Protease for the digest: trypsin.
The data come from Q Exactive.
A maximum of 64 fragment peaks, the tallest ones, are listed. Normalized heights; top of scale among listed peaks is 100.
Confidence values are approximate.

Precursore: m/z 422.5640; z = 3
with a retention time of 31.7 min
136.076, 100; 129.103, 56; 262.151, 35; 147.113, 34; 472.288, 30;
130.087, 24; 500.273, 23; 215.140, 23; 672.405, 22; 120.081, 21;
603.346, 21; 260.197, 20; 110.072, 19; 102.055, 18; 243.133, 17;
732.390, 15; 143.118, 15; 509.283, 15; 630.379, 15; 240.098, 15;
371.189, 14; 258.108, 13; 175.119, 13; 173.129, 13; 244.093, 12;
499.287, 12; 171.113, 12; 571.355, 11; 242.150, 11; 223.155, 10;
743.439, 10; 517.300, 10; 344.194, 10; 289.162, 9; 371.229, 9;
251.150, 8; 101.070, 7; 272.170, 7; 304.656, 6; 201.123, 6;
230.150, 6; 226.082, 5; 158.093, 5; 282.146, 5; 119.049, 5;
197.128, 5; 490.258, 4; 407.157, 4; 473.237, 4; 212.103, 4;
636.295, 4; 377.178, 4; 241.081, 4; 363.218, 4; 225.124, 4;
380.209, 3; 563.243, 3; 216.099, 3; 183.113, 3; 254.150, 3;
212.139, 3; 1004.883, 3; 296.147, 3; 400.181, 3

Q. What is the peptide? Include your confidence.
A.
* TKNEYLQEIK, 99%

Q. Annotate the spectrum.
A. 101.070 imm Q; 102.055 imm E; 129.103 y1-H2O; 130.087 y1-NH3; 136.076 imm Y; 147.113 y1; 212.139 b2-H2O; 230.150 b2; 260.197 y2; 344.194 b3; 371.229 y3-H2O; 407.157 internal NEY; 473.237 b4; 499.287 y4-H2O; 500.273 y4-NH3; 517.300 y4; 630.379 y5; 636.295 b5

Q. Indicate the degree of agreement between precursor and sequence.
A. Theoretical m/z 422.5627; mass error +3.0 ppm.

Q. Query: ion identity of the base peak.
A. m/z 136.076 is identified as imm Y, representing the immonium ion of tyrosine.

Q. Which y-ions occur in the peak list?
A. y1, y2, y4 and y5.

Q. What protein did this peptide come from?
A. C_GCAxxG_C_C family protein (TPE_0928, S6A892, Treponema pedis), residues 3 to 12.